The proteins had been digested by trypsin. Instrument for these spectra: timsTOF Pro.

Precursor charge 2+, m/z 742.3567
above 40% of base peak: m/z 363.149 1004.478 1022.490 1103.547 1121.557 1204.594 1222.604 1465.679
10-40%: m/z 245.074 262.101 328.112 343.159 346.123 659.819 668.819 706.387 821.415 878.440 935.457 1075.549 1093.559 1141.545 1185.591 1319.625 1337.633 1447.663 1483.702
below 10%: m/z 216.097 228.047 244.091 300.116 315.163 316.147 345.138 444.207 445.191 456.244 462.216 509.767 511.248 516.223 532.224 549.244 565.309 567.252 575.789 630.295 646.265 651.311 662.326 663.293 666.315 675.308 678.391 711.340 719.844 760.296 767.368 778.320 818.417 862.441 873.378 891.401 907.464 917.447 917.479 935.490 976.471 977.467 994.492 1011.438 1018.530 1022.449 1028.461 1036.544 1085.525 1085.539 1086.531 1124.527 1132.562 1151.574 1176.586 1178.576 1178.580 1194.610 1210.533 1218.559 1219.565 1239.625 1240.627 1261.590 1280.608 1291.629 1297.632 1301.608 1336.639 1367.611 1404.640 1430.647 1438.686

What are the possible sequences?
  DAGVIHIDGGSVTNE [high, 99%]

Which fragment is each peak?
mz,ion
1222.604,b13
1121.557,b12
1103.547,b12-H2O
1204.594,b13-H2O
1022.490,b11
1004.478,b11-H2O
363.149,y3
346.123,y3-NH3
1093.559,a12
262.101,y2
706.387,b7
821.415,b8
1319.625,b14-NH3
935.457,b10
343.159,b4
1483.702,p
659.819,b14-H2O 2+
668.819,b14 2+
878.440,b9
1141.545,y11
245.074,y2-NH3
244.091,b3
462.216,y4
1280.608,y13-NH3
1336.639,b14
663.293,y7
315.163,a4
1028.461,y10
345.138,y3-H2O
994.492,a11
456.244,b5
1194.610,a13
216.097,a3
1124.527,y11-NH3
549.244,y5
1297.632,y13
532.224,y5-NH3
445.191,y4-NH3
907.464,a10
760.296,y8-H2O
891.401,y9
778.320,y8
1240.627,y12
646.265,y7-NH3
917.447,b10-H2O
678.391,a7
444.207,y4-H2O
1011.438,y10-NH3

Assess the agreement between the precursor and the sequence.
Taking 742.3548 as the calculated m/z, the error equals +2.6 ppm.

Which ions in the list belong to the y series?
y2, y3, y4, y5, y7, y8, y9, y10, y11, y12 and y13.

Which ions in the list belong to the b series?
b3, b4, b5, b7, b8, b9, b10, b11, b12, b13 and b14.

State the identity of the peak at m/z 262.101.
At m/z 262.101: y2, corresponding to the last 2 residues (NE), charge 1+.